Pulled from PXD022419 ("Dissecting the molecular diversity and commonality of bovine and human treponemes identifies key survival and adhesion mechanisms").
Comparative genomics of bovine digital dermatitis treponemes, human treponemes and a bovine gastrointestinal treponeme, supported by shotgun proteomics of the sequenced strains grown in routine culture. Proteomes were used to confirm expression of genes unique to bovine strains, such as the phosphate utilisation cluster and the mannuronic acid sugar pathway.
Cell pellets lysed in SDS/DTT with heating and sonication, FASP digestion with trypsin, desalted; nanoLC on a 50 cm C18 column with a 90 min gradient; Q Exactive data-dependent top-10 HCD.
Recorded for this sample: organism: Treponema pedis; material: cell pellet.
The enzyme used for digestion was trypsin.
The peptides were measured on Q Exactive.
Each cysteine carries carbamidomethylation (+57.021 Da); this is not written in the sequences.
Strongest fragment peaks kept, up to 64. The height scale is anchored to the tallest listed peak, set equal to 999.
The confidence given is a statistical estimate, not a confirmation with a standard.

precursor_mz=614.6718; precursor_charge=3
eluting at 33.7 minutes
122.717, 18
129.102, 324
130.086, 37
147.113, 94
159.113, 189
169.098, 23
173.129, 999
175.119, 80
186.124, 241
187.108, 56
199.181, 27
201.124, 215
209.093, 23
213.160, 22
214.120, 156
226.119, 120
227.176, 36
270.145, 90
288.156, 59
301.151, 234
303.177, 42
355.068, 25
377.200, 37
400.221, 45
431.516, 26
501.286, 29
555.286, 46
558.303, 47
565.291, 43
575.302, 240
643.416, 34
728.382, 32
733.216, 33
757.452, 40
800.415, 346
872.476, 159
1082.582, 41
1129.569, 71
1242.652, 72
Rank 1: SISVNVLSNKPQPTTEK [secure]
Modified residues: none
Chemical formula: C79H136N22O28
Bonds covered: 9 of 16
Neutral mass: 1840.994 Da
What each peak is: 173.129 [a2] | 800.415 [y7] | 129.102 [y1-H2O] | 186.124 [int VN-CO] | 575.302 [y5] | 301.151 [int SVN] | 201.124 [b2] | 159.113 [int SV-CO] | 214.120 [int VN] | 226.119 [int PQ] | 147.113 [y1] | 270.145 [b3-H2O] | 1242.652 [y11] | 1129.569 [y10] | 288.156 [b3] | 187.108 [int SV] | 565.291 [y10^2] | 377.200 [y3] | 130.086 [y1-NH3] | 728.382 [y13^2] | 169.098 [int SV-H2O] | 213.160 [int VL]